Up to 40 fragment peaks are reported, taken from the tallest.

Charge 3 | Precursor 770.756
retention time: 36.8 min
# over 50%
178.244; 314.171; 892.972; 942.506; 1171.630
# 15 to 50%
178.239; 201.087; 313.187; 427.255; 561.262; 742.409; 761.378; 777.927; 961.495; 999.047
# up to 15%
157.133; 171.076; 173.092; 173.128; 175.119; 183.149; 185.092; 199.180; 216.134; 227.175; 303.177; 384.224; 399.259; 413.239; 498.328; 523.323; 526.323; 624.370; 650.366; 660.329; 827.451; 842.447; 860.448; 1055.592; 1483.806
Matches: {"AELLVTEAPSKPITVTVEEQR": "99%"}
Modifications: none | Bond coverage: 16 of 20 | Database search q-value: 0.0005 | Neutral mass: 2309.246 Da | Order not fixed by the main ion series: A1-E2, P9-S10, P12-I13
Fragment matches: y10 1171.630, b3 314.171, y17(2+) 942.506, y16(2+) 892.972, b2 201.087, internal-PSK 313.187, y14(2+) 777.927, y13(2+) 742.409, b4 427.255, y6 761.378, y18(2+) 999.047, y8 961.495, y4 561.262, y5 660.329, a2 173.092, y13 1483.806, y7 860.448, internal-LL 227.175, y15(2+) 842.447, internal-APSK 384.224, internal-LL-28 199.180, internal-SK 216.134, y1 175.119, y2 303.177, a5 498.328, a4 399.259, internal-PS 185.092, y19(2+) 1055.592, b5 526.323, internal-PSKPI 523.323, b8 827.451, internal-PSKPIT 624.370, y11(2+) 650.366

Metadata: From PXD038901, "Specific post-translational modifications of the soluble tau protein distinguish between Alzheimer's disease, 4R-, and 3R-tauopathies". The sample material stems from Homo sapiens. Conditions of this sample: material: post mortem brain cortex. Protease for the digest: trypsin. Fragmentation: HCD; instrument: Orbitrap Fusion Lumos.